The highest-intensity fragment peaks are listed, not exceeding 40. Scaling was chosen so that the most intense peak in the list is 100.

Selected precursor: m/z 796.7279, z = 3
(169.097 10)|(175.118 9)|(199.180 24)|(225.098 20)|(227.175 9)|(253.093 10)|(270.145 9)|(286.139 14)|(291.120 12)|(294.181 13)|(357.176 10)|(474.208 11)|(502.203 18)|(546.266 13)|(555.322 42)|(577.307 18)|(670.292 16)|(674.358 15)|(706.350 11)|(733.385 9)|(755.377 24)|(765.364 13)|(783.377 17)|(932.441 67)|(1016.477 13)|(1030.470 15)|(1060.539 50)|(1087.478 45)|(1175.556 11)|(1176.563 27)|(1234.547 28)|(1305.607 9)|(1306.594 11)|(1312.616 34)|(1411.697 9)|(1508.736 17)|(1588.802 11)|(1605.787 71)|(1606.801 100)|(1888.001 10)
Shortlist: {"HSNYPALPPVHDKPEETGPFR": "99%"}
Monoisotopic mass: 2387.1658 Da
Mass error: -1.7 ppm
Backbone bonds with an ion: 13 of 20
From protein: Uncharacterized protein (g.42293, A0A1B6GCJ7)
Precursor neutral mass: 2387.162 Da
Order taken from the database: H1-S2, N3-Y4, P5-A6, P14-E15, T17-F20
Marked peaks: 169.10 = internal PA | 175.12 = y1 | 225.10 = b2 | 253.09 = internal HD | 294.18 = internal PPV | 474.21 = a4 | 502.20 = b4 | 546.27 = internal PPVHD | 577.31 = y5 | 670.29 = b6 | 674.36 = internal PPVHDK | 706.35 = y6 | 755.38 = a7 | 765.36 = b7-H2O | 783.38 = b7 | 932.44 = y8 | 1060.54 = y9 | 1175.56 = y10 | 1312.62 = y11 | 1411.70 = y12 | 1508.74 = y13 | 1605.79 = y14 | 1606.80 = y14 isotope

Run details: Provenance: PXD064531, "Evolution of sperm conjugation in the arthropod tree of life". Sample details: organism: Cuerna striata; material: spermatostyles (pooled from several males); extract: SDS-PAGE gel slice, in-gel tryptic digest; fraction: gel slice 4. Proteolysis was carried out with trypsin. The experiment used Orbitrap Fusion Lumos as its mass spectrometer.